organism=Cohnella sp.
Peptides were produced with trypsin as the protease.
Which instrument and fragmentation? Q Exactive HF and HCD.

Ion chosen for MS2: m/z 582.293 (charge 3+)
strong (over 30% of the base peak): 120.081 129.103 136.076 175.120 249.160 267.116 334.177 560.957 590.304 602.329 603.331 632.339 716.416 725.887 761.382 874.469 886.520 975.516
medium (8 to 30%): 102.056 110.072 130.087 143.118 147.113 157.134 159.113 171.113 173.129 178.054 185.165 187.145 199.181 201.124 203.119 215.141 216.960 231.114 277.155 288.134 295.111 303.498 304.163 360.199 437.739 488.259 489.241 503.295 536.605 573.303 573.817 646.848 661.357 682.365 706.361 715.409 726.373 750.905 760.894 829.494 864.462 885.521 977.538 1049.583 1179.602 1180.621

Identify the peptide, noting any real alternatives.
M[Oxidation]FSALGFTLEEAKER
Probability correct: 99%

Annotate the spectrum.
267.116 a2; 120.081 F immonium; 761.382 y6; 590.304 y10^2+; 175.120 y1; 632.339 y5; 725.887 y13^2+; 874.469 y7; 975.516 y8; 560.957 parent-CH4SO^3+; 646.848 y11^2+; 295.111 b2; 102.056 E immonium; 1179.602 y10; 503.295 y4; 488.259 y8^2+; 682.365 y12^2+; 231.114 b2-CH4SO; 304.163 y2; 437.739 y7^2+; 706.361 b7-CH4SO
Further peaks fit a co-eluting peptide: LYGLLLEQGR, 2+, precursor 581.34. Ions: 277.155 b2; 334.177 b3; 360.199 y3; 489.241 y4; 602.329 y5; 715.409 y6; 885.521 y8